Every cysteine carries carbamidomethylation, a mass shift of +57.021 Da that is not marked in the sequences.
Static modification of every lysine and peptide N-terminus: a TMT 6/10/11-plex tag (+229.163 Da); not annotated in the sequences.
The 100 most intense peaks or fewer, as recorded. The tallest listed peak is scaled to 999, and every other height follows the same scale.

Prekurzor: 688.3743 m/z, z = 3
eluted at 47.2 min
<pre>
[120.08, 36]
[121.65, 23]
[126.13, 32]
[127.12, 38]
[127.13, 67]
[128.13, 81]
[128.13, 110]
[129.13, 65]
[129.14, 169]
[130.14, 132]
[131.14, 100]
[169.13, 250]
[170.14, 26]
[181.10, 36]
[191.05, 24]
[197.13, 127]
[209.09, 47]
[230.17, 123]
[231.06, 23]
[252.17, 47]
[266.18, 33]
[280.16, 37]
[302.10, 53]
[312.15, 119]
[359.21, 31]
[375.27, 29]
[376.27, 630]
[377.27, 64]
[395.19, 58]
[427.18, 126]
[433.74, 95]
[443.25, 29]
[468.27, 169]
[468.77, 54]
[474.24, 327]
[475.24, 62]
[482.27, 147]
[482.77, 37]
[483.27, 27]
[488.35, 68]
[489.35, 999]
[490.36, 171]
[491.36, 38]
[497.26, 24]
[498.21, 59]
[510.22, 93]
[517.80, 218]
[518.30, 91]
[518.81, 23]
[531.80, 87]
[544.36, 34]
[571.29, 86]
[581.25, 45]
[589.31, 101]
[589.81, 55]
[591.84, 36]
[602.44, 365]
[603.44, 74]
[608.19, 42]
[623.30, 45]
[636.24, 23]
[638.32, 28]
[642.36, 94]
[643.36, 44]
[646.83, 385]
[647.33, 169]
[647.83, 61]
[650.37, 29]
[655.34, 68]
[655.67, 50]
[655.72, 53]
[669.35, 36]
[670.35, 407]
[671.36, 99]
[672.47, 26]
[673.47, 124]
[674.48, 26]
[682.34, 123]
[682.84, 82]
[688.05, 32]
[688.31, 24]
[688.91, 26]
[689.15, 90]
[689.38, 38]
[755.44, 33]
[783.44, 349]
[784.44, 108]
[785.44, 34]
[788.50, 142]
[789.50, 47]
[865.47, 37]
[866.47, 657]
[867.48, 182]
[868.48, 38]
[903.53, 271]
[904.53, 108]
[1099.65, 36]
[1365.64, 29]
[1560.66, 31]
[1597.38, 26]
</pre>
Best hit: EDPVLT[Phospho]PVDDAIIK, probability 99%
Mods: phosphorylation on T6; Calculated mass: 2062.1005 Da; Error: +0.3 ppm; Share of listed intensity explained: 69%; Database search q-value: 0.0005; Taxon: Danio rerio; Neutral mass: 2062.101 Da
Fragment ions: [(126.13, "reporter"), (127.12, "reporter"), (127.13, "reporter"), (128.13, "reporter"), (128.13, "reporter"), (129.13, "reporter"), (129.14, "reporter"), (130.14, "reporter"), (131.14, "reporter"), (169.13, "int PV-28"), (170.14, "int PV-28 iso1"), (197.13, "int PV"), (230.17, "tag ion"), (231.06, "int DD"), (302.10, "int DDA"), (312.15, "int DPV"), (359.21, "b1"), (376.27, "y1"), (377.27, "y1 iso1"), (427.18, "int PVDD"), (474.24, "b2"), (475.24, "b2 iso1"), (489.35, "y2"), (490.36, "y2 iso1"), (491.36, "y2 iso2"), (498.21, "int PVDDA"), (571.29, "b3"), (591.84, "y9-98(2+)"), (602.44, "y3"), (603.44, "y3 iso1"), (642.36, "a4"), (643.36, "a4 iso1"), (670.35, "b4"), (671.36, "b4 iso1"), (673.47, "y4"), (674.48, "y4 iso1"), (755.44, "a5"), (783.44, "b5"), (784.44, "b5 iso1"), (785.44, "b5 iso2"), (788.50, "y5"), (789.50, "y5 iso1"), (866.47, "b6-98"), (867.48, "b6-98 iso1"), (868.48, "b6-98 iso2"), (903.53, "y6"), (904.53, "y6 iso1"), (1099.65, "y8")]

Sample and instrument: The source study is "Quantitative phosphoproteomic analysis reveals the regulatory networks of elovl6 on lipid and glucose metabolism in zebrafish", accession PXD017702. The sample comes from Danio rerio. Conditions of this sample: material: liver; extract: IMAC phosphopeptide enrichment; tmt mix: wild type and elovl6 knockout livers. Proteins were cut into peptides with trypsin. Fragmentation by HCD; spectra measured on Q Exactive Plus.